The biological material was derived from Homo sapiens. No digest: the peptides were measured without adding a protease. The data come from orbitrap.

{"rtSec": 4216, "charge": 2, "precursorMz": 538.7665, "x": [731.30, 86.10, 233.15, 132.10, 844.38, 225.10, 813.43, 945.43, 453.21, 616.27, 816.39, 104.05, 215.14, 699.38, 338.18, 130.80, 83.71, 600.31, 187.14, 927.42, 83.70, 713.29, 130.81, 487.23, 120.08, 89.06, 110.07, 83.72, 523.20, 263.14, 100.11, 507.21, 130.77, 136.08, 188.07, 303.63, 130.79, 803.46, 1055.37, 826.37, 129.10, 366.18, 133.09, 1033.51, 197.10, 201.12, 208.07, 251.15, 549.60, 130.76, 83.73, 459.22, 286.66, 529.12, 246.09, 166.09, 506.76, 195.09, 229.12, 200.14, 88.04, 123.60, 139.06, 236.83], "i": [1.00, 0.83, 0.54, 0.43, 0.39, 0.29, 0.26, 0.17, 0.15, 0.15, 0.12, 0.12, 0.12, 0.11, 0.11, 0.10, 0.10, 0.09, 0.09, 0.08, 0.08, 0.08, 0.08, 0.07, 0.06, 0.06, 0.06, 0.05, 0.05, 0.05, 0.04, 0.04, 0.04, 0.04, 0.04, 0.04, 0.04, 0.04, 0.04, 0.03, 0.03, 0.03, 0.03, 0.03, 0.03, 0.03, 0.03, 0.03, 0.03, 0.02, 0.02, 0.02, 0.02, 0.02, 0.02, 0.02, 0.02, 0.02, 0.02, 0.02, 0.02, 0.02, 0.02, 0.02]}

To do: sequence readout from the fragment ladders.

Precursor m/z 538.7665, charge 2+, neutral mass 1075.518 Da.

b fragments, read from the N-terminus, starting with one proton (1.007):
b2 225.10: +224.09 = perhaps H + S (order unknown)
b3 338.18: +113.08 = L/I
b4 453.21: +115.03 = D
b5 616.27: +163.06 = Y
b6 731.30: +115.03 = D
b7 844.38: +113.08 = L/I
b8 945.43: +101.05 = T
MH+ - H2O - last b ion: 113.09 = L/I

That gives [gap 224.09]LDYDLTL; these steps do not settle the rest. Leu and Ile weigh the same, so both are written L.

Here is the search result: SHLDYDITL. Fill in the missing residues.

SH weighs 224.091, for the gap of 224.09.
The peptide's calculated mass is 1075.519 Da.

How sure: firm
Fragment annotation: 86.10 Imm-L/I, 88.04 Imm-D, 110.07 Imm-H, 132.10 y1, 136.08 Imm-Y, 197.10 a2, 201.12 int. LD-CO, 215.14 y2-H2O, 225.10 b2, 229.12 int. LD, 233.15 y2, 251.15 int. HL, 338.18 b3, 366.18 int. HLD, 453.21 b4, 507.21 int. LDYD, 616.27 b5, 713.29 b6-H2O, 731.30 b6, 816.39 a7, 826.37 b7-H2O, 844.38 b7, 927.42 b8-H2O, 945.43 b8